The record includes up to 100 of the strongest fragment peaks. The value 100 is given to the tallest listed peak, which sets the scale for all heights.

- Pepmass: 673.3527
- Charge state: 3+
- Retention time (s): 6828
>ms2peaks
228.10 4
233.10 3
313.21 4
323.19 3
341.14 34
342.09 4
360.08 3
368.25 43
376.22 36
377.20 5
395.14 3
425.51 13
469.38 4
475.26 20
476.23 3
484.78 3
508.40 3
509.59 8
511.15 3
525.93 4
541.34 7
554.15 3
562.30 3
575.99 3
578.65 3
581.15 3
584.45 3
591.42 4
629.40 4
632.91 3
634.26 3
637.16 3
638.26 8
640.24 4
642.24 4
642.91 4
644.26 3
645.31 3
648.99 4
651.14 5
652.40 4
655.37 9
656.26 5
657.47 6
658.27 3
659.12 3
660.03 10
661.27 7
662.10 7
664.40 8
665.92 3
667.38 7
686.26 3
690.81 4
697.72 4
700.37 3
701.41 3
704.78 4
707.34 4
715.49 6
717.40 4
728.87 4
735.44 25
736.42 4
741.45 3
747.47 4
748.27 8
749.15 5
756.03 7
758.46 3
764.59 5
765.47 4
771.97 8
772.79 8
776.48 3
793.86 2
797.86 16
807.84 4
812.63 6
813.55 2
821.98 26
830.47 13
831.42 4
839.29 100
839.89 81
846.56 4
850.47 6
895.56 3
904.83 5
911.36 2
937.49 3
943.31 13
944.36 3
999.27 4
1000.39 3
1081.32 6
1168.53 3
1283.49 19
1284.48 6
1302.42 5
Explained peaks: y1 +K[TMT6plex] at 376.22, y2 +V at 475.26, y3 +Y at 638.26, y4 +P at 735.44, y4(2+) at 368.25, y5 +D at 850.47, y5(2+) at 425.51, y6 +S at 937.49, y10(2+) at 660.03, y13(2+) +PM[Oxidation]D at 839.29, b2 +NL at 228.10, b3 +I at 341.14, b8 at 911.36, b11 +GLS at 1168.53, b12 +D at 1283.49, b14(2+) +PY at 772.79, b15(2+) +V at 821.98, y13-H2O(2+) at 830.47, y1 isotope at 377.20, y2 isotope at 476.23, y4 isotope at 736.42, b12 isotope at 1284.48
Interpretation: NLIPM[Oxidation]DPNGLSDPYVK[TMT6plex] (70%) or NLIP[Oxidation]MDPNGLSDPYVK[TMT6plex] (25%)
Positional isomers that this scan does not fully resolve.
Neutral mass: 2017.036 Da

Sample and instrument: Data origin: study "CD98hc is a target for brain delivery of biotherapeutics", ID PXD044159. The sample under study is from Homo sapiens. The proteins underwent trypsin digestion. The fragmentation method was CID, and the measurements were made on Orbitrap Fusion. Fragment m/z values are accurate only to about 0.5.